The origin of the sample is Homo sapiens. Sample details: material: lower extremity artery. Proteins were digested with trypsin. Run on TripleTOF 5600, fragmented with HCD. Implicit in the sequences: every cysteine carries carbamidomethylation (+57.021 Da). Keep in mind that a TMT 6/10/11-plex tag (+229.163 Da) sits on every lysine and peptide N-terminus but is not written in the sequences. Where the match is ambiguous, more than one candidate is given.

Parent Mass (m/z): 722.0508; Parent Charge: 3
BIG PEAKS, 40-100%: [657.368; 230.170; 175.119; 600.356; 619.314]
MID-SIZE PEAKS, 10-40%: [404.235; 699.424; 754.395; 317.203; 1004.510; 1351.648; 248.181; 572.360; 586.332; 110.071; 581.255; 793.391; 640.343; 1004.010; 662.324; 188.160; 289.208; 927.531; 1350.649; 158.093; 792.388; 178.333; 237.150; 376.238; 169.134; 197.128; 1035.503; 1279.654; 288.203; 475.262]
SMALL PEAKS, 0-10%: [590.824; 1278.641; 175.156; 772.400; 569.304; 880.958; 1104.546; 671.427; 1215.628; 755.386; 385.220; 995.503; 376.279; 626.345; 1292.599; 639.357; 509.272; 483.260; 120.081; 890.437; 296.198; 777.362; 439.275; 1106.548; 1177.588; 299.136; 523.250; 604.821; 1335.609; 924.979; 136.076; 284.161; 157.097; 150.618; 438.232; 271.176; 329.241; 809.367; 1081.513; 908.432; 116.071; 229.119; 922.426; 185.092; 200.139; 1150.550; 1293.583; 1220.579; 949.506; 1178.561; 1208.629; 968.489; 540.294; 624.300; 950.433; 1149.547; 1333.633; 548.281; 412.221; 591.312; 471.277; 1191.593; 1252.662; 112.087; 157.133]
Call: SSPVVIDASTAIDAPSNLR and a sodium ion in place of a proton (+21.982 Da), position not fixed by the fragments [very likely]
From protein: Fibronectin (FN1, P02751)
Position in protein: 1983-2001
Peak assignments:
175.119,y1 +R
288.203,y2 +L
586.332,y5 +PSN
657.368,y6 +A
772.400,y7 +D
1215.628,y12
880.958,y17 2+
317.203,b1 +S
404.235,b2 +S
600.356,b4 +PV
699.424,b5 +V
949.506,b7 +ID[+21.9819]
1208.629,b10 +AST
158.093,y1-NH3
271.176,y2-NH3
385.220,y3-NH3
569.304,y5-NH3
639.357,y6-H2O
640.343,y6-NH3
1335.609,y13-NH3
289.208,a1
376.238,a2
572.360,a4
671.427,a5
157.097,int SP-CO
169.134,int PV-CO
185.092,int SP
197.128,int PV
229.119,int ID
284.161,int SPV
296.198,int PVV
299.136,int PSN
412.221,int PSNL
112.087,imm. R-NH3
230.170,whole tag